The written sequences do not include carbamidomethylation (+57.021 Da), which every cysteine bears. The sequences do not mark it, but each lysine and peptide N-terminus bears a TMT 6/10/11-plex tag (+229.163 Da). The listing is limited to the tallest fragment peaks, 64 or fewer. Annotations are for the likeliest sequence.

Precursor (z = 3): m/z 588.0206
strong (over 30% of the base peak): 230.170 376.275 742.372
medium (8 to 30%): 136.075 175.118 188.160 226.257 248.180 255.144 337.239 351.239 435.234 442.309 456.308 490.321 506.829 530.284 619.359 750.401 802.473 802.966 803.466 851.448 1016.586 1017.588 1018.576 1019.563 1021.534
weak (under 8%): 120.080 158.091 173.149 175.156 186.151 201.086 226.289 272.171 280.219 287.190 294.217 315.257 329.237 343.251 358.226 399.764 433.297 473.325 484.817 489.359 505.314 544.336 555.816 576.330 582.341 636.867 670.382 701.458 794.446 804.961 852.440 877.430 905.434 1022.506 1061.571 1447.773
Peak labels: 376.275 y1+, 490.321 y2+, 619.359 y3+, 750.401 y4+, 851.448 y5+, 294.217 b1++, 351.239 b2++, 399.764 b3++, 456.308 b4++, 506.829 b5++, 636.867 b7++, 582.341 prec-NH3+++, 230.170 cleaved tag
Ranked matches:
1. KNPLTMENK: very high
Modified residues: only the fixed ones
Calculated monoisotopic mass: 1761.0427 Da
Error: -1.6 ppm
Intensity explained: 34%
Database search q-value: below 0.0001
Protein: Zinc finger MYM-type protein 2 (ZMYM2, Q9UBW7)
Species: Homo sapiens
Measured neutral mass: 1761.040 Da
Order not shown by the fragments: none

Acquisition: The sample under study is from Homo sapiens. Conditions of this sample: strain: SaOS-2; material: osteosarcoma cells; tmt mix: MST4 overexpression and empty vector control, three replicates each. The protease here was trypsin. Instrument and fragmentation method: Orbitrap Fusion, HCD.